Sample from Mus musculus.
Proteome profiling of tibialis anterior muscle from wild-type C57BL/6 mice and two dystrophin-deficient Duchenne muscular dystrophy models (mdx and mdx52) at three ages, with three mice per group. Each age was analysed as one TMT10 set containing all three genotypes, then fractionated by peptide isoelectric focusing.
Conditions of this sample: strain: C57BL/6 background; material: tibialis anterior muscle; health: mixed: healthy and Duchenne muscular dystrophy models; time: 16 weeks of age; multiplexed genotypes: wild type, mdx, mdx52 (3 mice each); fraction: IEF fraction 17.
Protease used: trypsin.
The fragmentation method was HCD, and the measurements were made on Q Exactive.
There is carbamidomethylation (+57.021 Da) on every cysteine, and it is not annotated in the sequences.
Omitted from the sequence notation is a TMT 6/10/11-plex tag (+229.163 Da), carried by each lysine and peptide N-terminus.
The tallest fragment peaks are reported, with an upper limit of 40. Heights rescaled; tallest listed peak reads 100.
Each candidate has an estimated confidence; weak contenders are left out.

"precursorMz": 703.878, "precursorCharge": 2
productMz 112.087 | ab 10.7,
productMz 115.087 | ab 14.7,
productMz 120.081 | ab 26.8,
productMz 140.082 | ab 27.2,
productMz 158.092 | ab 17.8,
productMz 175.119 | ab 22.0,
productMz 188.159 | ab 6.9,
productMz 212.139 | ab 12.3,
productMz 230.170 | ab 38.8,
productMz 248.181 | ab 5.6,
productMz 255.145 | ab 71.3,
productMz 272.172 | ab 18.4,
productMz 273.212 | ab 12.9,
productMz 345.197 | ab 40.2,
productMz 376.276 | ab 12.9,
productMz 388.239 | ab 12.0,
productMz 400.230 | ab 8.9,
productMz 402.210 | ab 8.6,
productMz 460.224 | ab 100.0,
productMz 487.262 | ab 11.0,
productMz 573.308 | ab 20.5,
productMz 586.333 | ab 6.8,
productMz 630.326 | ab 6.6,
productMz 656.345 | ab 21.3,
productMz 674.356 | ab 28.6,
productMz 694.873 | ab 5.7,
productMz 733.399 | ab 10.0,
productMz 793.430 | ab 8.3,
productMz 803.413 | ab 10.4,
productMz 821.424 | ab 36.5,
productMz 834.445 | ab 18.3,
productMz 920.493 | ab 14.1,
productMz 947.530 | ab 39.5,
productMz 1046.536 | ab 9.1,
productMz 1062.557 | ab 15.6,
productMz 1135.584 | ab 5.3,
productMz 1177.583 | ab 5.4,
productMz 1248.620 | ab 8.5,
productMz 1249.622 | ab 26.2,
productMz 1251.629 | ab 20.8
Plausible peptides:
  DDITFVSGAPR - 99%
Theoretical neutral mass: 1405.7404 Da; Intensity explained: 77%; Bond coverage: 9 of 10; Neutral mass: 1405.741 Da
Marked peaks:
| m/z | ion |
|---|---|
| 175.119 | y1 +R |
| 272.172 | y2 +P |
| 400.230 | y4 +GA |
| 487.262 | y5 +S |
| 586.333 | y6 +V |
| 733.399 | y7 +F |
| 834.445 | y8 +T |
| 947.530 | y9 +I |
| 1062.557 | y10 +D |
| 345.197 | b1 +D |
| 460.224 | b2 +D |
| 573.308 | b3 +I |
| 674.356 | b4 +T |
| 821.424 | b5 +F |
| 920.493 | b6 +V |
| 1135.584 | b9 +SGA |
| 158.092 | y1-NH3 |
| 255.145 | y2-NH3 |
| 656.345 | b4-H2O |
| 803.413 | b5-H2O |
| 1046.536 | b8-H2O |
| 793.430 | a5 |
| 694.873 | p-H2O 2+ |
| 112.087 | immonium R-NH3 |
| 120.081 | immonium F |
| 230.170 | whole tag |